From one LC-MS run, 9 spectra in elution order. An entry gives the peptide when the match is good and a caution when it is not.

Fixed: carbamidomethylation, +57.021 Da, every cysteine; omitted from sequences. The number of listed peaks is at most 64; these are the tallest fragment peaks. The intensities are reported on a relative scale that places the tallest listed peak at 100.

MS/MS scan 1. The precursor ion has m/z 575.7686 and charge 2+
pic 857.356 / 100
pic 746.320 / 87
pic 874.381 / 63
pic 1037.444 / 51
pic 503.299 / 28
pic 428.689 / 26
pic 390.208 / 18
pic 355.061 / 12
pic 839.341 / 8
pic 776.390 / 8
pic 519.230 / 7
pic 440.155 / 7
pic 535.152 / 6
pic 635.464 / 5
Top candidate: IYQY(+79.97)IQSR (good, 95%)
Bonds covered: 5 of 7
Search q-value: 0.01
Neutral mass: 1149.523 Da
Peak annotations: y3+ (390.208), y6-H2O++ (428.689), y4+ (503.299), y7++ (519.230), y5+ (746.320), y6-NH3+ (857.356), y6+ (874.381), y7+ (1037.444)

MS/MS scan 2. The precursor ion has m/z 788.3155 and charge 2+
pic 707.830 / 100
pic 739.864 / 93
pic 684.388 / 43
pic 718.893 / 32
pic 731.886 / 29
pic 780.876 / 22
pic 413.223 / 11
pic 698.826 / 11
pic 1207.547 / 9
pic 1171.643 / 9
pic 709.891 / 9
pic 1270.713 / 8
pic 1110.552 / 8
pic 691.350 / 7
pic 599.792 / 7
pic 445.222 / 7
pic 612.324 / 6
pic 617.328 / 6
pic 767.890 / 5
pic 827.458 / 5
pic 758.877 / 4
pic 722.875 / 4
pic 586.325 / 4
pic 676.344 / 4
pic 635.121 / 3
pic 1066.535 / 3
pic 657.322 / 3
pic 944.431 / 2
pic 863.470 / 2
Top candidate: not identified
Neutral mass: 1574.616 Da

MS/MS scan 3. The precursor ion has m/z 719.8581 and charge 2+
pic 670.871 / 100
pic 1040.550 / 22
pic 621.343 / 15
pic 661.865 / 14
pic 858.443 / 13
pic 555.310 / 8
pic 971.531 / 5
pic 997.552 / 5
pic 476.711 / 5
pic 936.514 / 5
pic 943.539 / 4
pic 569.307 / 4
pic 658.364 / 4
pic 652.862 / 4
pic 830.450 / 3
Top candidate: unidentified
Neutral mass: 1437.702 Da

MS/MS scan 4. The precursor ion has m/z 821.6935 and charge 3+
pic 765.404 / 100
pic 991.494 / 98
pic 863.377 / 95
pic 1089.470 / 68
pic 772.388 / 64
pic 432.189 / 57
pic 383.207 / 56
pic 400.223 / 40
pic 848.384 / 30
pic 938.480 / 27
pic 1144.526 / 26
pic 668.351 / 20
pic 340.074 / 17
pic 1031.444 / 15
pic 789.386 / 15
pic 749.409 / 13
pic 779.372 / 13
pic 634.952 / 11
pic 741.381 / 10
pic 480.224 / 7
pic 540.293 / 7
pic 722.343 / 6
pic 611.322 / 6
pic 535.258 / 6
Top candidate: no peptide assigned
Neutral mass: 2462.059 Da

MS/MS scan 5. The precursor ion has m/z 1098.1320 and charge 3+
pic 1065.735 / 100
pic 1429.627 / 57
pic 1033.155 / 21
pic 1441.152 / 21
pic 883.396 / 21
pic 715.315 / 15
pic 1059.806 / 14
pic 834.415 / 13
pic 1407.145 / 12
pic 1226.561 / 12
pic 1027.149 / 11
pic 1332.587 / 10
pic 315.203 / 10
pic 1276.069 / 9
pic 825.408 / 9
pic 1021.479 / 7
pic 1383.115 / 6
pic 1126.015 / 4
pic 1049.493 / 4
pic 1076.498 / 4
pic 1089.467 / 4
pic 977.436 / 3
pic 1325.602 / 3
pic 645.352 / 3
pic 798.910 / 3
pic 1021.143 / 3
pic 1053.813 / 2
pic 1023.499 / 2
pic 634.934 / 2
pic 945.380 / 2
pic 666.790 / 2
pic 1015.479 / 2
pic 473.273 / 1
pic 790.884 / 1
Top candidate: KS(+79.97)SFNVSDVARPEAAGS(+79.97)PPEEGGCTEGTPAK (tentative, 40%); or KSS(+79.97)FNVSDVARPEAAGS(+79.97)PPEEGGCTEGTPAK (speculative, 35%); or KSSFNVS(+79.97)DVARPEAAGS(+79.97)PPEEGGCTEGTPAK (speculative, 10%); or something unlisted (speculative, 15%)
The peaks do not settle the modification site.
Neutral mass: 3291.374 Da
Peak annotations under the best match: y3+ (315.203), y5+ (473.273), y13++ (666.790), y14++ (715.315), b17-H3PO4++ (883.396), b8+ (945.380), y10+ (977.436), y21++ (1089.467), y25-H3PO4++ (1226.561), y13+ (1332.587), y14+ (1429.627)

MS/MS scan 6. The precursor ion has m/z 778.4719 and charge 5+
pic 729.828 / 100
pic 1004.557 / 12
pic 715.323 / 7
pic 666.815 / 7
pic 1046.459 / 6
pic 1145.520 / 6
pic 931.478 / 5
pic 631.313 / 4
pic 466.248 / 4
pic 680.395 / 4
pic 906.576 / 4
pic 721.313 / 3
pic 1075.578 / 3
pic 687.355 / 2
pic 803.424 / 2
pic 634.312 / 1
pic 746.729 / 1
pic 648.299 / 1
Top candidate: no confident match
Neutral mass: 3887.323 Da

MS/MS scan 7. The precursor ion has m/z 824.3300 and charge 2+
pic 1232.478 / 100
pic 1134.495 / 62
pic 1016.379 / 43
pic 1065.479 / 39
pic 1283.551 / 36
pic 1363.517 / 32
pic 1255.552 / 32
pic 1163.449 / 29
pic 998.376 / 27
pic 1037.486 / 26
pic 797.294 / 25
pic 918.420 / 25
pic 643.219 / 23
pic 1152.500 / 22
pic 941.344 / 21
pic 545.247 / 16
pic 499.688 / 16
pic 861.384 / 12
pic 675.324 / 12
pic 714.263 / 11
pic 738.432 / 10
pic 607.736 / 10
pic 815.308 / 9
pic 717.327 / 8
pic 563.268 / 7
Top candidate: no confident match
Neutral mass: 1646.645 Da

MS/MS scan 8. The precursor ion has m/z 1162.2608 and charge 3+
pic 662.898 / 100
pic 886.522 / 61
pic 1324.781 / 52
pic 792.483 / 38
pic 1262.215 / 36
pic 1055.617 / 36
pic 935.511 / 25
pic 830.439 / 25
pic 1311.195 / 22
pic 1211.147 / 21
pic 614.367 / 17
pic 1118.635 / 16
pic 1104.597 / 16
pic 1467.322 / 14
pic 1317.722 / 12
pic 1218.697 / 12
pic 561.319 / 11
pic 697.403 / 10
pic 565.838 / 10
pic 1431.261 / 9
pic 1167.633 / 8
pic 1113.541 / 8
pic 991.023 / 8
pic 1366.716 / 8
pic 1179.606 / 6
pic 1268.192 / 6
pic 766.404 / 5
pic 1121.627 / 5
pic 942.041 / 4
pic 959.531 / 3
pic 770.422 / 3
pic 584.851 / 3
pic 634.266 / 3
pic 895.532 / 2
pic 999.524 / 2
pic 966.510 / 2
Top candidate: ILEGPQQSLSGS(+79.97)PLQPIPAS(+79.97)PPPQIPPGLRPR (fair, 80%); or ILEGPQQSLS(+79.97)GSPLQPIPAS(+79.97)PPPQIPPGLRPR (speculative, 5%)
The peaks do not settle the modification site.
Neutral mass: 3483.761 Da
Peak annotations under the best match: y10++ (565.838), y11++ (614.367), y12++ (662.898), y13-H3PO4++ (697.403), b7+ (766.404), y7+ (792.483), y15++ (830.439), y17-H3PO4++ (886.522), y17++ (935.511), b9+ (966.510), y18-NH3++ (991.023), y18++ (999.524), y20-H3PO4++ (1055.617), y20++ (1104.597), y22-H3PO4++ (1167.633), b12-H3PO4+ (1179.606), y23-H3PO4++ (1211.147), y25-H3PO4++ (1311.195), y12+ (1324.781)

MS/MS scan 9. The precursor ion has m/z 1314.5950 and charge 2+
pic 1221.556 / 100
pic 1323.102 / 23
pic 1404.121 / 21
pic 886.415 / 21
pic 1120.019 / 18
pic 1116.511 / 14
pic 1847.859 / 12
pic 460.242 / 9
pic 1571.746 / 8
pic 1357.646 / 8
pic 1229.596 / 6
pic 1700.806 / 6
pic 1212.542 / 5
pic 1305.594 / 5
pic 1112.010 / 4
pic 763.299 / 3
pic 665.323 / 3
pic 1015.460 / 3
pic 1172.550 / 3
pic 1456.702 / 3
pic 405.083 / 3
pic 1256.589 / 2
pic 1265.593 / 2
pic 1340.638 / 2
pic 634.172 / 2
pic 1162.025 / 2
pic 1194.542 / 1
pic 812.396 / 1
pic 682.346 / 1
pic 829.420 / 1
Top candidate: none found
Neutral mass: 2627.175 Da

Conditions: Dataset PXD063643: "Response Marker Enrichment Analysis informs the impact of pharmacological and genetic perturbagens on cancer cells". The sample material stems from Homo sapiens. This study builds and validates an enrichment method, Response Marker Enrichment Analysis, for inferring the effects of drugs on cancer cells from proteomics data. In this phosphoproteomics set, three acute myeloid leukaemia cell lines (P31/FUJ, MV4-11, HL-60) were treated with cytarabine for 2, 6 or 24 hours or left as controls, in triplicate, to build compound activity marker signatures. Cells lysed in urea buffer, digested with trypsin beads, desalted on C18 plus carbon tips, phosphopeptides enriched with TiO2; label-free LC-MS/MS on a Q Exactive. The digestion used trypsin. These spectra were measured on Q Exactive.